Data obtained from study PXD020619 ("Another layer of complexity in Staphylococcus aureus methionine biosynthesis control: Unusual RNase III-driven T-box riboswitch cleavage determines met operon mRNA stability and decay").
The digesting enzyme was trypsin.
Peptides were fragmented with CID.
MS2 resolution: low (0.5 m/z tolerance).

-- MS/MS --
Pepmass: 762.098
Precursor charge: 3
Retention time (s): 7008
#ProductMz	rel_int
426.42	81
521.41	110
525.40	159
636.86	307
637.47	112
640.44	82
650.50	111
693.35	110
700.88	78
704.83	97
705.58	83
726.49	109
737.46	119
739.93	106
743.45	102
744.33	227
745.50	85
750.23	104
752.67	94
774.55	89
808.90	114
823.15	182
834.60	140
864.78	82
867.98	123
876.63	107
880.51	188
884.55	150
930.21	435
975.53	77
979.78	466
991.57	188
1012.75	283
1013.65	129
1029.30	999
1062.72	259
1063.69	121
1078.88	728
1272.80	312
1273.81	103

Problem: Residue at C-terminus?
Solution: Lysine, i.e. K.

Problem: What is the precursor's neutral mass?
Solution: M = (m/z − 1.00728) × 3 = 2283.272 Da.

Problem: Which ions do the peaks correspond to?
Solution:
521.41: y4
650.50: y5
876.63: y7
991.57: y8
1062.72: y9
1272.80: y11
636.86: y11²⁺
700.88: y12²⁺
823.15: y14²⁺
880.51: y15²⁺
930.21: y16²⁺
979.78: y17²⁺
1029.30: y18²⁺
1078.88: y19²⁺
426.42: b4
525.40: b5
640.44: b6
884.55: b8
1012.75: b9
704.83: b13²⁺
737.46: b7-H2O
752.67: b14-H2O²⁺
1013.65: b9 iso1
1063.69: y9 iso1
1273.81: y11 iso1

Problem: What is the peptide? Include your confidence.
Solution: KVVVVDDEKPIADILEFNLK
Certainty: 0.99

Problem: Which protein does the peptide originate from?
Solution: Transcriptional regulatory protein WalR (walR, A6QD57), residues 4 to 23.

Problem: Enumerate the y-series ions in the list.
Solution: y4, y5, y7, y8, y9, y11, y12, y14, y15, y16, y17, y18 and y19.

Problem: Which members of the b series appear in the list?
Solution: b4, b5, b6, b8, b9 and b13.